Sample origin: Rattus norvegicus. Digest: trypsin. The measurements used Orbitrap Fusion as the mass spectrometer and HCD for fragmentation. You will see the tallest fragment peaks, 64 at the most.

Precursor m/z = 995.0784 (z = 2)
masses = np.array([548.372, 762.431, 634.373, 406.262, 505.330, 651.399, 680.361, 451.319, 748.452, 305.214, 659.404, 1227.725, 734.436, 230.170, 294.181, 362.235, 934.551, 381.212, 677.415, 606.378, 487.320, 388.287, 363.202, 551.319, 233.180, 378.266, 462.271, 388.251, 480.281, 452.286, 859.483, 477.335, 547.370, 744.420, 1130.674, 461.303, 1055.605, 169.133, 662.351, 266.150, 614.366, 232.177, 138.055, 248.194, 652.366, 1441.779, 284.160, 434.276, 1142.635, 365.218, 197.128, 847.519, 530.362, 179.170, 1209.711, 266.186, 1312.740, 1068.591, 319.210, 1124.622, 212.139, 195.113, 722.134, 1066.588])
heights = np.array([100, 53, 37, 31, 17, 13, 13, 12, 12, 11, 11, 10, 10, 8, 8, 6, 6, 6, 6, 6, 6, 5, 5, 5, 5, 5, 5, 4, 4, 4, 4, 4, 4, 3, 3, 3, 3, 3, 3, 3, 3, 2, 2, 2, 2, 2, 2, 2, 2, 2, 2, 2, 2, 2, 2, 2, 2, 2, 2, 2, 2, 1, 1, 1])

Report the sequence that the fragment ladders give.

The precursor, m/z 995.0784 with charge state 2+, has neutral mass 1988.142 Da.

y ladder (C-terminus first), start = water + proton (19.018):
y1 451.319: +432.301 = K(+304.21)
y2 548.372: +97.053 = P
y3 677.415: +129.043 = E
y4 748.452: +71.037 = A
y5 847.519: +99.067 = V
y6 934.551: +87.032 = S
y8 1130.674: +196.123 = perhaps P + V (order unknown)
y9 1227.725: +97.051 = P
Last y ion to MH+: 761.42 = unidentified residues

b ladder, read from the N-terminal end, beginning with a proton (1.007):
b1 406.262: +405.255 = T with the terminal +304.21
b2 505.330: +99.068 = V
b3 634.373: +129.043 = E
b4 762.431: +128.058 = Q
b5 859.483: +97.052 = P
b7 1055.605: +196.122 = perhaps P + V (order unknown)
b8 1142.635: +87.030 = S
b10 1312.740: +170.105 = perhaps A + V, or G + L/I (order unknown)
b11 1441.779: +129.039 = E
Delta (MH+ - H2O - last b): 529.36 = perhaps K(+304.21) + P (order unknown)

Reading, N- to C-terminus: [TMTpro]-TVEQP<196.122>SVAEPK[TMTpro] (unresolved stretches are given as masses).

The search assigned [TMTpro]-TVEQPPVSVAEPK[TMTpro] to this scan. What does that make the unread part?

PV weighs 196.121, for the gap of 196.122.
Peptide mass: 1988.144 Da (calculated).

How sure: very strong
Annotated peaks:
y2 548.372
b4 762.431
b3 634.373
b1 406.262
b2 505.330
y1 451.319
y4 748.452
intact tag 305.214
y3-H2O 659.404
y9 1227.725
a4 734.436
int. PPV 294.181
y6 934.551
int. PPVS 381.212
y3 677.415
a3 606.378
b2-H2O 487.320
int. PPVSVA 551.319
a1 378.266
int. PPVSV 480.281
b5 859.483
a2 477.335
b4-H2O 744.420
y8 1130.674
b7 1055.605
int. PV-CO 169.133
int. PVS-H2O 266.150
y9(2+) 614.366
b11 1441.779
int. PVS 284.160
b8 1142.635
int. PV 197.128
y5 847.519
y2-H2O 530.362
y9-H2O 1209.711
b10 1312.740
b8-H2O 1124.622
int. PP 195.113